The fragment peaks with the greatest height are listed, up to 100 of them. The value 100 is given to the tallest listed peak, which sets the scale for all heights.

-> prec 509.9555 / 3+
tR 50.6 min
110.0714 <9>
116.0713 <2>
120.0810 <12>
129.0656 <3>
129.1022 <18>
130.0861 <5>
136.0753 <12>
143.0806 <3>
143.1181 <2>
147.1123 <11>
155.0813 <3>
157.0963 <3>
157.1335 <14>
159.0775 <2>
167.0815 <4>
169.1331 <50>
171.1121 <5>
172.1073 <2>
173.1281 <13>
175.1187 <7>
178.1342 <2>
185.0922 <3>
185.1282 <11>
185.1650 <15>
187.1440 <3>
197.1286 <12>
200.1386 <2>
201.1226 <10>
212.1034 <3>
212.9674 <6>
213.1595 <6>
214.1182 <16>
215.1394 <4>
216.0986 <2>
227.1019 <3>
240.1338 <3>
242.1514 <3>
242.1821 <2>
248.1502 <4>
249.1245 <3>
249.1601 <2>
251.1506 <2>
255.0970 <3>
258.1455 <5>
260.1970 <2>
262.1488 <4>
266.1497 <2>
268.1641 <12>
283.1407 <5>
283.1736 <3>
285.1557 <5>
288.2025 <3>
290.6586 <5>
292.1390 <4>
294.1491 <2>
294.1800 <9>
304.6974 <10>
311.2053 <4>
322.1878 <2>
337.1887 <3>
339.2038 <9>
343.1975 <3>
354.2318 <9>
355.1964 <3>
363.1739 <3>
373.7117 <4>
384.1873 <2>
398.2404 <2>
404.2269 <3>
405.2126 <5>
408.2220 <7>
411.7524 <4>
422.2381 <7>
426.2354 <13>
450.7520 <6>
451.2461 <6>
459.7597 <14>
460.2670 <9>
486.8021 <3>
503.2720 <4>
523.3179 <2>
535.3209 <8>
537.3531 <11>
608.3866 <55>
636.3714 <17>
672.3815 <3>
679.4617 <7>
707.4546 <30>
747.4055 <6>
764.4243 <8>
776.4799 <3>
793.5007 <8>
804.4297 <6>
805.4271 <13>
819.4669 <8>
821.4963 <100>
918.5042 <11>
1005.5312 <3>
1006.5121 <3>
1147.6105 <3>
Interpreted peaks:
147.1123 y1
294.1800 y2
422.2381 y3
535.3209 y4
268.1641 y4^2
636.3714 y5
918.5042 y8
459.7597 y8^2
1005.5312 y9
503.2720 y9^2
1147.6105 y11
185.1282 b2
523.3179 b6
764.4243 b9
129.1022 y1-18
130.0861 y1-17
404.2269 y3-18
405.2126 y3-17
747.4055 y6-17
373.7117 y6-18^2
804.4297 y7-17
450.7520 y8-18^2
451.2461 y8-17^2
157.1335 a2
242.1514 internal VAA
283.1407 internal PGQ
339.2038 internal APVA
343.1975 internal QTL
384.1873 internal PGQT
426.2354 internal PVAAS
120.0810 F immonium
Proposed peptide: LAPVAASPGQTLQFK
Confidence: 99%
Alternatives: -
Molecular formula: C70H114N18O20 | Bonds covered: 10 of 14 | Protein match: NHL repeat-containing protein 2 (NHLRC2, A4IF69) | Position in protein: 603-617 | Taxon: Bos taurus | Precursor neutral mass: 1526.845 Da | Stretches of unproven order: L1-A2, P3-V4, P8-G9

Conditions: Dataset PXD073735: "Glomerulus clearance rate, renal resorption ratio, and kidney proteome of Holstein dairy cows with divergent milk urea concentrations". organism=Bos taurus. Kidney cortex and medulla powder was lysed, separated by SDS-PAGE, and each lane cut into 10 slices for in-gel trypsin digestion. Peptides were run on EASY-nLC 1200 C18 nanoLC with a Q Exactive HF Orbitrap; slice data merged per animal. Sample conditions: strain: German Holstein; material: kidney cortex and medulla; medium: total mixed ration, 15% crude protein. Digestion was done with trypsin. The experiment used Q Exactive HF as its mass spectrometer.